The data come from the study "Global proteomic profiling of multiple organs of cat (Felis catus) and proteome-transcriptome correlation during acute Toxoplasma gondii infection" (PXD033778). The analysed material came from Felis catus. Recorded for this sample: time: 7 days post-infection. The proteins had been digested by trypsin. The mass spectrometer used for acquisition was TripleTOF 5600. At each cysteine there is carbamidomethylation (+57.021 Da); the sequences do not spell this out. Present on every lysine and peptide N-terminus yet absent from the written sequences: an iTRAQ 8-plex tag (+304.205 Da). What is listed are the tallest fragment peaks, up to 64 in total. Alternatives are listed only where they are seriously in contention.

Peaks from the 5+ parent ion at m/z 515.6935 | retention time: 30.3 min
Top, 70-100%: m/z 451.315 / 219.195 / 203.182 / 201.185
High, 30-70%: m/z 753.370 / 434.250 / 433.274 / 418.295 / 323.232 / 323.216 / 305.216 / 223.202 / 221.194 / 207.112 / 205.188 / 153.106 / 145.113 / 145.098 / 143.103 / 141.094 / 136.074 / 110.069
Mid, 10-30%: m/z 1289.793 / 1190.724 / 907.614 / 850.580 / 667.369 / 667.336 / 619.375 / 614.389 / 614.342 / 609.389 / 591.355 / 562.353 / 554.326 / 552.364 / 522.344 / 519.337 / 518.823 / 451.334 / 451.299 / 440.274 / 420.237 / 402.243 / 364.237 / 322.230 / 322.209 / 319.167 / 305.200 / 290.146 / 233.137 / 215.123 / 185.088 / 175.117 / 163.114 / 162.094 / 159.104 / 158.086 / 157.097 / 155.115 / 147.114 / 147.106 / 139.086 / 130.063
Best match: LKGEATVSFDDPPSAK
Conf.: 0.90
Organism: Felis catus | Measured neutral mass: 2573.431 Da | Residues whose order the peaks leave open: E4-D11, S14-A15
Fragment annotation: 451.315 y1+, 418.295 b1+, 305.200 y3++, 850.580 b2+, 907.614 b3+, 609.389 y3+, 1190.724 b6-H2O+, 402.243 y5++, 1289.793 b7-H2O+